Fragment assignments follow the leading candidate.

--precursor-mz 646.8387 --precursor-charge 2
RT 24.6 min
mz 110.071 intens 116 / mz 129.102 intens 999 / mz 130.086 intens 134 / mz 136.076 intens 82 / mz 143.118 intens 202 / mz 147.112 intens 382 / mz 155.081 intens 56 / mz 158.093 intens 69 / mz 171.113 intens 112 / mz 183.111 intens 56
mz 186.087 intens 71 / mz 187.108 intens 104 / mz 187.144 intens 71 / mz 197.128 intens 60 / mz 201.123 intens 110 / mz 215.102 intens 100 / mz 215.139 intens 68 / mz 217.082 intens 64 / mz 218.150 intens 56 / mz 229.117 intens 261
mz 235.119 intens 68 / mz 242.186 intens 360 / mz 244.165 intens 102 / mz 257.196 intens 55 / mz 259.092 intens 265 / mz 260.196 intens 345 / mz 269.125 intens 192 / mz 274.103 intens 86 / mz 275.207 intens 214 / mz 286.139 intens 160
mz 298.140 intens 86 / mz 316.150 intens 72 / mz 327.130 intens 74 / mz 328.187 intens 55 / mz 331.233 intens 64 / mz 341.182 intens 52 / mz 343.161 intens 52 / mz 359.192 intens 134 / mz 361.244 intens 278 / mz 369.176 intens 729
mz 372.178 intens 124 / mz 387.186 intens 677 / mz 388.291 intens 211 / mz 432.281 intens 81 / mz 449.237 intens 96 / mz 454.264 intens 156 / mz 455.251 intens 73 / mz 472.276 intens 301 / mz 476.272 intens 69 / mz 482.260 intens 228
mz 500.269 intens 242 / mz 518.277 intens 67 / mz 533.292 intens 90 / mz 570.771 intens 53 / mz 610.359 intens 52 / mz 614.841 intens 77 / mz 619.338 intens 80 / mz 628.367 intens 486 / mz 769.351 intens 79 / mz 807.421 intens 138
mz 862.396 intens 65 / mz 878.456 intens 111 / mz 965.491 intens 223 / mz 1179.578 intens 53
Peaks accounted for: [(147.112, "y1 +K"), (449.237, "y4 +SNT"), (619.338, "y6 +GI"), (807.421, "y8 +ST"), (878.456, "y9 +A"), (965.491, "y10 +S"), (1179.578, "y12 +DV"), (229.117, "b2 +ID"), (328.187, "b3 +V"), (129.102, "y1-H2O"), (130.086, "y1-NH3"), (201.123, "a2")]
First choice: IDVSASTGISNTK
Certainty: 99%
Calculated mass: 1291.6620 Da | Precursor error: +0.7 ppm | Bonds covered: 8 of 12 | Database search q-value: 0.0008 | Stretches of unproven order: S6-T7, G8-I9, S10-T12

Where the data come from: The peptides come from proteins digested with trypsin. Recorded with HCD fragmentation (instrument: Q Exactive).